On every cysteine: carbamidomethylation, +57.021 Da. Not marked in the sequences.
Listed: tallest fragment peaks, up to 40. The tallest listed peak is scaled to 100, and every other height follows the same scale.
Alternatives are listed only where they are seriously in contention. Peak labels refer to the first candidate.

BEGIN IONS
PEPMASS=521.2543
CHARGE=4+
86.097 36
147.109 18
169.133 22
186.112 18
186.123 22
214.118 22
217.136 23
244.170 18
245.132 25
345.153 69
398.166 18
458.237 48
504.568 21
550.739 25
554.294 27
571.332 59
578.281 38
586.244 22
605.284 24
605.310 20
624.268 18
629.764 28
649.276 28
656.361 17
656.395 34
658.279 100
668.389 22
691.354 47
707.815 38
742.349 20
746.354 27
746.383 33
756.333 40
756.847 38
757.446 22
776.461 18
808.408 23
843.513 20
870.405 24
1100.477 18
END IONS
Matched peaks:
605.284 y(5)
742.349 y(6)
870.405 y(8)
1100.477 y(10)
550.739 y(10)^2+
586.244 y(11)^2+
629.764 y(12)^2+
658.279 y(13)^2+
707.815 y(14)^2+
756.333 y(15)^2+
504.568 y(15)^3+
214.118 b(2)
345.153 b(3)
458.237 b(4)
571.332 b(5)
668.389 b(6)
649.276 y(13)-H2O^2+
554.294 b(5)-NH3
186.123 a(2)
217.136 internal ML-CO
245.132 internal ML
86.097 imm(L/I)
Candidates: {"NVMLLPVGSADDGAHSQNEK": "high, 99%"}
Modified residues: none; Formula: C86H140N26O32S; Calculated monoisotopic mass: 2080.9848 Da; Precursor mass error: +1.6 ppm; Explained intensity: 62%; Backbone bonds with an ion: 12 of 19; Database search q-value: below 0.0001; Taxon: Homo sapiens; Measured neutral mass: 2080.988 Da; Order not shown by the fragments: N1-V2, G13-A14, S16-K20

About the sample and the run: Organism of origin: Homo sapiens. The sample: material: induced pluripotent stem cells; strain: 32R1-P32. The proteins underwent trypsin digestion. Data acquired on TripleTOF 5600.